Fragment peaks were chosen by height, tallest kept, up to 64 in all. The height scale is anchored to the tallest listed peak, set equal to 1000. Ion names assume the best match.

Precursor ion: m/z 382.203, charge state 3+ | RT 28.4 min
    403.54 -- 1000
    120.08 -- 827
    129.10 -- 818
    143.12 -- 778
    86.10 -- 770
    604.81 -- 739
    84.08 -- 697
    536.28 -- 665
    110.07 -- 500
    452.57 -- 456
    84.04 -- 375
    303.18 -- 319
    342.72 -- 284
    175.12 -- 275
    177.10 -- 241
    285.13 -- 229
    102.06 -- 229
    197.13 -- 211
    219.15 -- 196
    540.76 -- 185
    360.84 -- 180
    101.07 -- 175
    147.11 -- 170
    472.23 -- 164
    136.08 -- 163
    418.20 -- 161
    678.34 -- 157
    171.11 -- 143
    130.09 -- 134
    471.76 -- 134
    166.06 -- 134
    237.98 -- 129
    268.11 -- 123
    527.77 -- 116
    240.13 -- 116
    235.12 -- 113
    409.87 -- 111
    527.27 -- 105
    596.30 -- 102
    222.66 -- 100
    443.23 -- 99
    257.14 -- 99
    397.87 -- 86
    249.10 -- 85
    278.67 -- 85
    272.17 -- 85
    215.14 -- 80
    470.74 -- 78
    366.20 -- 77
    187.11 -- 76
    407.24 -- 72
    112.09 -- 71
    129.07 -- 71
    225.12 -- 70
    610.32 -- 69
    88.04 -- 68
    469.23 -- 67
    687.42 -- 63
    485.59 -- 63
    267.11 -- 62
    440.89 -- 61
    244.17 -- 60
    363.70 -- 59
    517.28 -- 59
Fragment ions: 175.12 (y1+), 303.18 (y2+), 418.20 (y3+), 517.28 (y4+), 443.23 (y7-NH3++), 225.12 (b2-H2O+), 610.32 (b5-H2O+), 102.06 (a1+), 215.14 (a2+), 84.04 (imm(E-H2O)), 84.08 (imm(K-NH3)), 86.10 (imm(L/I)), 88.04 (imm(D)), 101.07 (imm(Q)), 112.09 (imm(R-NH3))
Interpretation: ELQKEVDQR
Match probability: 90%
Mods: none
Theoretical neutral mass: 1143.5884 Da
Matched intensity: 25%
Protein's organism: Homo sapiens

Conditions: The study covers Homo sapiens and Mus musculus. Proteolytic enzyme: trypsin. Run on Q Exactive.